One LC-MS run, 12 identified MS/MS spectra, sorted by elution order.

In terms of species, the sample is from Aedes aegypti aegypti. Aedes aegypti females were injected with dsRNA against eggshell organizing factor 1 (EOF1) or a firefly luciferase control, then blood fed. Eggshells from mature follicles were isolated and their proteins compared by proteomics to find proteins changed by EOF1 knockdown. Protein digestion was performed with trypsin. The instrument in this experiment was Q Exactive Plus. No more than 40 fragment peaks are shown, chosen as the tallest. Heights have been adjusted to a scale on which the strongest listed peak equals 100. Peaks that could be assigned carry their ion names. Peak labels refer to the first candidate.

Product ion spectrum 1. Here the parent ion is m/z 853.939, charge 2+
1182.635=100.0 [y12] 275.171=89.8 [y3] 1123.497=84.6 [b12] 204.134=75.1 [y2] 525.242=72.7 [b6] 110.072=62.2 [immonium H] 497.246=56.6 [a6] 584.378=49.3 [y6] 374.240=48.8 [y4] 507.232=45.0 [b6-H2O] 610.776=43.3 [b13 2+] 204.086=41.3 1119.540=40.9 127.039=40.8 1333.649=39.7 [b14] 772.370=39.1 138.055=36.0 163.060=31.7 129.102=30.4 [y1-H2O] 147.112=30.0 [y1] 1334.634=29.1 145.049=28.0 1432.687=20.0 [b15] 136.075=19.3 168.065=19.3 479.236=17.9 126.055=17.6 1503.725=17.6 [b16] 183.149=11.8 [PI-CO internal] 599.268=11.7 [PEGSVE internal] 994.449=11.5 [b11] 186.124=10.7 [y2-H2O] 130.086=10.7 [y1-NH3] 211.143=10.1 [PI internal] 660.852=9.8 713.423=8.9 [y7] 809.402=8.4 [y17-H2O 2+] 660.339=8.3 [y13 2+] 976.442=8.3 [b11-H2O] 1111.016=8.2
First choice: AASASHPEGSVEPIVAGK
How sure: 0.99
Not ruled out: none found
Backbone bonds with an ion: 9 of 17
Protein match: Uncharacterized protein (110675199, A0A6I8TSF4)
Order not fixed by the main ion series: A1-S5, P7-V11

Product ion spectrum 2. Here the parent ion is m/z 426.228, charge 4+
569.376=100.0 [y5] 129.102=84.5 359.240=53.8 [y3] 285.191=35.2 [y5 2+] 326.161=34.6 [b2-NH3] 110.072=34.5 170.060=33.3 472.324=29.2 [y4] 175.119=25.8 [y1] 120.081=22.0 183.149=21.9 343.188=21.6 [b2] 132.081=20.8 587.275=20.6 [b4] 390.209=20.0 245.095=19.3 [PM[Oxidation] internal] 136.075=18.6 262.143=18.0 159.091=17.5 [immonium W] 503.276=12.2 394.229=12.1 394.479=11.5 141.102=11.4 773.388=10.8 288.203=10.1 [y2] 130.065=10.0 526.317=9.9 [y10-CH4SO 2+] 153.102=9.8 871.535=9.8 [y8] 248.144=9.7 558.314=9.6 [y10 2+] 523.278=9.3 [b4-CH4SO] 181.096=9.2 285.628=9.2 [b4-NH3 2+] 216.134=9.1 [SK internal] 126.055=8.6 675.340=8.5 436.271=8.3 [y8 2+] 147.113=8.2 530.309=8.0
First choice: WRPM[Oxidation]PM[Oxidation]SSKPIAIR
How sure: 0.99
Not ruled out: none found
Backbone bonds with an ion: 8 of 13
Order not fixed by the main ion series: W1-R2, P3-M4, P5-M6, S7-K9

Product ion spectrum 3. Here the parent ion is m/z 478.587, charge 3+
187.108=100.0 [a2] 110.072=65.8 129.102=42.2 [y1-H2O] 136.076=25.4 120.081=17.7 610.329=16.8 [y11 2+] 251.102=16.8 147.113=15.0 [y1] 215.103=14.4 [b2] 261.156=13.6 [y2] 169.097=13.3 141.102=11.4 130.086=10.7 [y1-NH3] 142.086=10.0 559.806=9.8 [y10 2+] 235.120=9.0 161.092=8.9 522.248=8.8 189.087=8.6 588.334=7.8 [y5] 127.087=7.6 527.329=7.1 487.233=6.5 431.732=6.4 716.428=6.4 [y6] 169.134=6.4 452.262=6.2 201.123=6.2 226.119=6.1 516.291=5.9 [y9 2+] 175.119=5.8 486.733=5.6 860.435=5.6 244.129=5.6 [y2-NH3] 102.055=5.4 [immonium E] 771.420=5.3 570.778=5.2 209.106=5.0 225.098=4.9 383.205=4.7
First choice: DVTSSDLKEVVNK
How sure: 0.99
Not ruled out: none found
Backbone bonds with an ion: 7 of 12
Order not fixed by the main ion series: D1-V2, S5-L7, E9-V11

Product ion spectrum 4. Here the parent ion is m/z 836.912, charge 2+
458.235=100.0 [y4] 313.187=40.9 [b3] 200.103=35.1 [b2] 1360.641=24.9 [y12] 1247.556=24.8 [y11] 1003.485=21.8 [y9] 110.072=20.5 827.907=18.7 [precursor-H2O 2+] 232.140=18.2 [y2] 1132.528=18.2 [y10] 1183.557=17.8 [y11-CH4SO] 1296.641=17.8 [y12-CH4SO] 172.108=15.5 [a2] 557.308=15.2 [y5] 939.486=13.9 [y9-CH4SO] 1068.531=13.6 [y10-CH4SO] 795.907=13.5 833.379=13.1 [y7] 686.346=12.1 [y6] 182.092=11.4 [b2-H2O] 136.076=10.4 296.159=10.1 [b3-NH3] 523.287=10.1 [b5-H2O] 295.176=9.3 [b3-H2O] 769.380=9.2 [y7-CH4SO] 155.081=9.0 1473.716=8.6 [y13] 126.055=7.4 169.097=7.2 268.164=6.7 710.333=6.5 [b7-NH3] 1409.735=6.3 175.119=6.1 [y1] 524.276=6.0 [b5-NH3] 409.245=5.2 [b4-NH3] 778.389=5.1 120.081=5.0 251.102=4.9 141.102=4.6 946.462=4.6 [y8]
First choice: QAILDEGLM[Oxidation]EVPEGR
How sure: 0.99
Not ruled out: none found
Backbone bonds with an ion: 12 of 14
Order not fixed by the main ion series: Q1-A2, P12-E13

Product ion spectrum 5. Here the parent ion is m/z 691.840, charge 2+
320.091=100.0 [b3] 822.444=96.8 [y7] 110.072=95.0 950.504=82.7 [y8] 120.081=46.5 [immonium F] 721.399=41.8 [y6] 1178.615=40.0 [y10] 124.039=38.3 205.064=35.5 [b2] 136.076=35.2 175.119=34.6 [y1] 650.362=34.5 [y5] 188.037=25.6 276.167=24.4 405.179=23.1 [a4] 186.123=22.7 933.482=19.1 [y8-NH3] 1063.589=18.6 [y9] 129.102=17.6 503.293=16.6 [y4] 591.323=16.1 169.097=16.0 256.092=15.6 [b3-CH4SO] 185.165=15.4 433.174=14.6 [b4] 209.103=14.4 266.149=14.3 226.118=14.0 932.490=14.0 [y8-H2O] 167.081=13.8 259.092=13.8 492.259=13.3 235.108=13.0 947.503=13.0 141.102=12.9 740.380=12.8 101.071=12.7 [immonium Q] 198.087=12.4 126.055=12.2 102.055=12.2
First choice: GM[Oxidation]DLQTAFNTLR
How sure: 0.99
Not ruled out: none found
Backbone bonds with an ion: 8 of 11
Order not fixed by the main ion series: G1-M2, N9-L11

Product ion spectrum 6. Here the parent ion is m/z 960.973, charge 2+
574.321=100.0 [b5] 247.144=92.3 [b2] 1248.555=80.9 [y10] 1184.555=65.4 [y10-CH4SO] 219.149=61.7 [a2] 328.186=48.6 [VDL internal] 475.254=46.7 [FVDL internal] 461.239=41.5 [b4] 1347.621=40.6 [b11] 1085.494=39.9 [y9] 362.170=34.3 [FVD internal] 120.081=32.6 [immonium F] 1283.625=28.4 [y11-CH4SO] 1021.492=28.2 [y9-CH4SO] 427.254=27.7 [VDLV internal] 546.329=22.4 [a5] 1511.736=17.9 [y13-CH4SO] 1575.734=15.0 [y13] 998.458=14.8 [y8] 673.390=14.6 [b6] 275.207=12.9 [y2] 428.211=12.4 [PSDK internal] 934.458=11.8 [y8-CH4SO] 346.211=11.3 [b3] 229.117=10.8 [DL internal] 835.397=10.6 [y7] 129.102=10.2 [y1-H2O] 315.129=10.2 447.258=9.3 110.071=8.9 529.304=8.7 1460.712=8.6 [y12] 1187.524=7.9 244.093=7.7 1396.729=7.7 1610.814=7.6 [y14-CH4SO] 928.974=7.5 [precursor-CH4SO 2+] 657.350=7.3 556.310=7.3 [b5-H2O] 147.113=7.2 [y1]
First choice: VFVDLVYSYNM[Oxidation]PSDKK
How sure: 0.99
Not ruled out: none found
Backbone bonds with an ion: 11 of 15
Order not fixed by the main ion series: V1-F2, N10-M11, P12-D14

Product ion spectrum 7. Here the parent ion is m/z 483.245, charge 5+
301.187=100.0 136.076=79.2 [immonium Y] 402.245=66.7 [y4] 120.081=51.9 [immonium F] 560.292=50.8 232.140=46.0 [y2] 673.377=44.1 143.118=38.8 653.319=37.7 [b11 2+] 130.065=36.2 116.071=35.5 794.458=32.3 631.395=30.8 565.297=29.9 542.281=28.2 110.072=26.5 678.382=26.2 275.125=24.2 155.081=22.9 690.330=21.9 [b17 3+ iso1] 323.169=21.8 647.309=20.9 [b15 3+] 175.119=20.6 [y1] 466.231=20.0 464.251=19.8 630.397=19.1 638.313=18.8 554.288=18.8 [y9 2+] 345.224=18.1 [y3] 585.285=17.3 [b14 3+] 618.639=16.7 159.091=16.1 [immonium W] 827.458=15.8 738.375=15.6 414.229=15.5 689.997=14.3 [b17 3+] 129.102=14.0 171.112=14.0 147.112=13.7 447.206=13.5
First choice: GRDFALRPYNDYREWAGLGR
How sure: 0.90
Not ruled out: none found
Backbone bonds with an ion: 7 of 19
Order not fixed by the main ion series: G1-D11, Y12-E14

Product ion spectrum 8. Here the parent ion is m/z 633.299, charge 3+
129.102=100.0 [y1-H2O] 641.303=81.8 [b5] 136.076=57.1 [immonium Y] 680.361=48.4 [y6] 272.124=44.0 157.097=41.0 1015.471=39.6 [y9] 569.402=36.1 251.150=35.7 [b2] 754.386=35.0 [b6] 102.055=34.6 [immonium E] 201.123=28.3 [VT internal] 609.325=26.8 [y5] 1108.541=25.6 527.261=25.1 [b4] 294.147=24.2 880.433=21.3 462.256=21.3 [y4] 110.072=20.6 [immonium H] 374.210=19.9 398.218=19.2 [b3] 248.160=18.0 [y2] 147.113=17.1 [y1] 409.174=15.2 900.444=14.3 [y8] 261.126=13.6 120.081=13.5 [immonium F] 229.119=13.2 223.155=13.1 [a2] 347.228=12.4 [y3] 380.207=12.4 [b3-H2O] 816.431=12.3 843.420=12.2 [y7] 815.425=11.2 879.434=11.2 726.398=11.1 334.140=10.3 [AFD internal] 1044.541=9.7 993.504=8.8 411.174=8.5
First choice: HLFENLEDGYAFDVTK
How sure: 0.90
Not ruled out: none found
Backbone bonds with an ion: 14 of 15
Order not fixed by the main ion series: H1-L2

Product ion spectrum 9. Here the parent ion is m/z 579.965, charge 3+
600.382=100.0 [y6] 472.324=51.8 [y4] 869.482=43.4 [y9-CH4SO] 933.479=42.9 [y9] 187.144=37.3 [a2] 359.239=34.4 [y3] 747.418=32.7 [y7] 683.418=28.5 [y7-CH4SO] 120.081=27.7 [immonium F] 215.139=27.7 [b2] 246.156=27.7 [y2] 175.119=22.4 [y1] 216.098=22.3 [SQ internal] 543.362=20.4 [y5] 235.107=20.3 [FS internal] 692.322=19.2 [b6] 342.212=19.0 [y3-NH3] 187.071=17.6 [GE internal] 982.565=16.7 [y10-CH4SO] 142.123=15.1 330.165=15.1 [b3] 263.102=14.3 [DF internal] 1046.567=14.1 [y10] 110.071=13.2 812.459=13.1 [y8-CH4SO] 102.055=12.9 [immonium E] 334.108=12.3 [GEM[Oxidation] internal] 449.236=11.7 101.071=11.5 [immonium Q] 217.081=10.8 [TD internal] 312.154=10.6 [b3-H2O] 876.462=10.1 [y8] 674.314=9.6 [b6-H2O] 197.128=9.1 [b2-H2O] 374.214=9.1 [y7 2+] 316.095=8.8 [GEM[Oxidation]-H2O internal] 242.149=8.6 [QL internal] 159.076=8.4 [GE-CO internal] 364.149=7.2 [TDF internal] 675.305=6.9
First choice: ITDFSQLGEM[Oxidation]GALLAR
How sure: 0.99
Not ruled out: none found
Backbone bonds with an ion: 12 of 15
Order not fixed by the main ion series: I1-T2, F4-Q6

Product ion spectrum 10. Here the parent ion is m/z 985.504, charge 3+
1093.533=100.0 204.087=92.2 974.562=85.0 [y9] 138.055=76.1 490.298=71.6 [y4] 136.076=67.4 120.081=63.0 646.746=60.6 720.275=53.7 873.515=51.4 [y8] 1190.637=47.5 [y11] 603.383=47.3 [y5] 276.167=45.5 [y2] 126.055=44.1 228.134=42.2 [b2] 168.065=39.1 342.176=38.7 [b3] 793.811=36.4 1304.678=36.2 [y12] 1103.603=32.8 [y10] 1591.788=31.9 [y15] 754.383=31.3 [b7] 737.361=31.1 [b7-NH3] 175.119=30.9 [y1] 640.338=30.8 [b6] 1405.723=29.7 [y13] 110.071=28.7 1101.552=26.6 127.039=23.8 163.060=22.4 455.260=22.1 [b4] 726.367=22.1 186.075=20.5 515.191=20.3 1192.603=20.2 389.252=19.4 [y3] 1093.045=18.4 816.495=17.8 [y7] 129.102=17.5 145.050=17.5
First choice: VQNINANPVNSVIDATNSETGNVITITR
How sure: 0.90
Not ruled out: none found
Backbone bonds with an ion: 18 of 27
Protein match: AAEL000796-PA (AaeL_AAEL000796, Q17N11)
Order not fixed by the main ion series: V1-Q2, N5-A6, P8-I13, D14-A15, N22-V23

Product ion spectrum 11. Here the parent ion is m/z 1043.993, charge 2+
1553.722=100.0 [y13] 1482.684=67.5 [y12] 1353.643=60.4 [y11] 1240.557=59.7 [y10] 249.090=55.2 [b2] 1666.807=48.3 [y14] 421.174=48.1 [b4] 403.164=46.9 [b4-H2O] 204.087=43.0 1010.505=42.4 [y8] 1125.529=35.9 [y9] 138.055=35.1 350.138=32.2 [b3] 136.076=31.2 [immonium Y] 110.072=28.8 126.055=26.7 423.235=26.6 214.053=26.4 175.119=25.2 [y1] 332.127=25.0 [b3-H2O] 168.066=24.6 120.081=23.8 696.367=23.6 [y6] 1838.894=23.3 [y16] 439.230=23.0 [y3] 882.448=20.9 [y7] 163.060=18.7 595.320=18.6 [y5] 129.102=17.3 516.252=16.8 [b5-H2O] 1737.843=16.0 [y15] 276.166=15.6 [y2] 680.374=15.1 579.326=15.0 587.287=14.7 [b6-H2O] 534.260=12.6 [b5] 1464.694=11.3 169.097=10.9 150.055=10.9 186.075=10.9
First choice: TM[Oxidation]TALAELDDQWTGVYTR
How sure: 0.99
Not ruled out: none found
Backbone bonds with an ion: 15 of 17
Order not fixed by the main ion series: T1-M2, G14-V15

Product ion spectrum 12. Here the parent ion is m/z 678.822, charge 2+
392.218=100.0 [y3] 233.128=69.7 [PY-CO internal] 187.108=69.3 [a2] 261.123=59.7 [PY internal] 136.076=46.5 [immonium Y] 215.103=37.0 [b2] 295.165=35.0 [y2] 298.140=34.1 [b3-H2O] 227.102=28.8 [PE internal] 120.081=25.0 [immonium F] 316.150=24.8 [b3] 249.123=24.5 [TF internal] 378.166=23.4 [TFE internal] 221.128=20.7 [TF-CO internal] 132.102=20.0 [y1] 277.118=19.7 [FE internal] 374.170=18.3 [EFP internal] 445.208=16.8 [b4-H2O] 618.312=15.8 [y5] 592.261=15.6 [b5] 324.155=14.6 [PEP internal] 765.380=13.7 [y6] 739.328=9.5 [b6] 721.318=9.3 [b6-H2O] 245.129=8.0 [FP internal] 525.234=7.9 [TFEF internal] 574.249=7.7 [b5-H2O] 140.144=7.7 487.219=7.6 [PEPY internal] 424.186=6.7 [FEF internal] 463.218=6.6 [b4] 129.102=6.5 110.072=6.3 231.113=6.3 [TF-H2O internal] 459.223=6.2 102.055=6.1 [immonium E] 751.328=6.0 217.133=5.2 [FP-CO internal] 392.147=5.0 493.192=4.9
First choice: DVTFEFPEPYL
How sure: 0.99
Not ruled out: none found
Backbone bonds with an ion: 8 of 10
Order not fixed by the main ion series: D1-V2, P7-E8